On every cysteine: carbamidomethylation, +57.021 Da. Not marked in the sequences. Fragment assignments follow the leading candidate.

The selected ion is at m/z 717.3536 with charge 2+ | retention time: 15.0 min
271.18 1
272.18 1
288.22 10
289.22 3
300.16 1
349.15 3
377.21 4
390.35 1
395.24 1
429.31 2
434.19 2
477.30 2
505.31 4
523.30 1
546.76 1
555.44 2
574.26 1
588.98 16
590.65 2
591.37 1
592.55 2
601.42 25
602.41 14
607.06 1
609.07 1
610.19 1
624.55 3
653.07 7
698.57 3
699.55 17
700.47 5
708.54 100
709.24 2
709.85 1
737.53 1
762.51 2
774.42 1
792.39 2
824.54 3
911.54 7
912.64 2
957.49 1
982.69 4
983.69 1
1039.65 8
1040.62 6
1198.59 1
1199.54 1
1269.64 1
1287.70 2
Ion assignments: y3 +AAK 289.22 | y4 +T 390.35 | y5 +S 477.30 | y8 +SLF 824.54 | y9 +S 911.54 | y10 +A 982.69 | y11 +G 1039.65 | y12++ +H 588.98 | y14++ +GA 653.07 | b8++ 349.15 | b10 +LF 957.49 | b4-H2O 377.21 | b5-H2O 434.19 | b6-H2O 505.31 | b9-H2O 792.39 | prec-H2O++ 708.54 | y9 iso1 912.64 | y10 iso1 983.69 | y11 iso1 1040.62
Sequences that fit:
  EGAHGASSLFSTAAK (99%)
PTMs: none
Calculated monoisotopic mass: 1432.6947 Da
Explained intensity: 61%
Protein's organism: Trypanosoma brucei
Observed mass: 1432.693 Da
Residues whose order the peaks leave open: G2-A3, L9-F10, A13-K15

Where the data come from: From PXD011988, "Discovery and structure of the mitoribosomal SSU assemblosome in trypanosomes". Species: Trypanosoma brucei brucei TREU927. Affinity-purified small subunit assembly intermediate of the Trypanosoma brucei mitochondrial ribosome was analysed by LC-MS/MS to inventory mitoribosomal proteins and maturation factors. The inventory supported a cryo-EM structure. No comparison groups are designed. Conditions of this sample: strain: TREU927; material: affinity-purified mitoribosomal small subunit assembly intermediate. Digestion enzyme: trypsin. The measurements were made on LTQ Orbitrap Elite. Fragment m/z values are accurate only to about 0.5.